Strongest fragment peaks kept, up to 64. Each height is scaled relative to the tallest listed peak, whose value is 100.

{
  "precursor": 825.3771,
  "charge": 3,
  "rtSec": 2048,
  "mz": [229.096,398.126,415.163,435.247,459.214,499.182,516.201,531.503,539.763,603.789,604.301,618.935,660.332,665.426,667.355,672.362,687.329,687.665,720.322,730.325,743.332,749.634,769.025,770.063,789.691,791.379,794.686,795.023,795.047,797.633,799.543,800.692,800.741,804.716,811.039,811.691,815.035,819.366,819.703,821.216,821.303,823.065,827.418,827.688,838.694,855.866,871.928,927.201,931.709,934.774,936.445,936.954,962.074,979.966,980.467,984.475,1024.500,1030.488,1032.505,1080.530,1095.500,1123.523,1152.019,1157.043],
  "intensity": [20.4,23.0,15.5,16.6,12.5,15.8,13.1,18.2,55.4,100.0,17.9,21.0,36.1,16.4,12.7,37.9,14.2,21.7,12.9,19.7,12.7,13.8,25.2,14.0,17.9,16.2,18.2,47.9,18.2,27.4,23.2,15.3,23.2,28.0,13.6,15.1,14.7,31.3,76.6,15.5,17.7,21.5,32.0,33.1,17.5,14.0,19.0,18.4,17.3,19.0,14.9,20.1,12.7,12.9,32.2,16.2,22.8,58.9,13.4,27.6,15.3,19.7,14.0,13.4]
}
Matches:
* [Carbamidomethyl]-NGGETSEM[Oxidation]YLIQPEDSSKPYR (35%)
Explained peaks:
603.789	y10²⁺
819.703	p-NH3³⁺
1030.488	y17²⁺
539.763	y9²⁺
660.332	y11²⁺
819.366	p-H2O³⁺
398.126	b4-NH3
229.096	b2
936.954	y15²⁺ iso1
1123.523	y19²⁺
871.928	y14²⁺
499.182	b5-NH3
415.163	b4
936.445	y15²⁺
1152.019	y20²⁺
516.201	b5
979.966	y16²⁺

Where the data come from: The sample was sourced from Bos taurus. Conditions of this sample: material: feces; setting: rewilded free-ranging herd, forest and coastal foraging; extract: microbial cell protein, in-gel tryptic digest. Digestion: trypsin. The instrument in this experiment was timsTOF Pro.